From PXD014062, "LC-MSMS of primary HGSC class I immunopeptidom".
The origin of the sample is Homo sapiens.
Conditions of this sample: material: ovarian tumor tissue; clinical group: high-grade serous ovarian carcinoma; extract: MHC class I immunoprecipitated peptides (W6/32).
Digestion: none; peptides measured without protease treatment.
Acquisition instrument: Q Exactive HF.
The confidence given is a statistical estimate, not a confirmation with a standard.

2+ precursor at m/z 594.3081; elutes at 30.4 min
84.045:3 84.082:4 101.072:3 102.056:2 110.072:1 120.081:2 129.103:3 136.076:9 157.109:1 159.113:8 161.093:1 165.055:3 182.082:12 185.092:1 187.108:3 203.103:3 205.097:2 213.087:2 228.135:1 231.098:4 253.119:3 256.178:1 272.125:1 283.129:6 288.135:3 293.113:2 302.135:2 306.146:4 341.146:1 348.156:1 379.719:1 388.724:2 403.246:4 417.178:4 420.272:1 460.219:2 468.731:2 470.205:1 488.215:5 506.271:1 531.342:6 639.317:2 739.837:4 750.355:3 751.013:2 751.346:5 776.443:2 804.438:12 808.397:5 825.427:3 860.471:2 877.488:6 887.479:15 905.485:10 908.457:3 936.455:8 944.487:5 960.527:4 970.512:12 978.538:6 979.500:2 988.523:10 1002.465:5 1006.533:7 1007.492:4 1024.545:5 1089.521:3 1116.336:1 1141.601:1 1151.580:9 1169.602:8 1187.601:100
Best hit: RVFKSGETTY
Assignment confidence: confident
Modified residues: none; Chemical formula: C53H82N14O17; Precursor mass error: +2.9 ppm; Bond coverage: 6 of 9; From protein: E3 ubiquitin-protein ligase UBR1 (UBR1, Q8IWV7); Protein positions: 101-110
Marked peaks:
imm E-H2O	84.045
imm K-NH3	84.082
imm E	102.056
imm F	120.081
imm Y	136.076
y1	182.082
b2	256.178
y2	283.129
b3	403.246
b4	531.342
a7	776.443
b7	804.438
a8	877.488
b8-H2O	887.479
b8	905.485
a9	978.538
b9-H2O	988.523
b9	1006.533
precursor	1187.601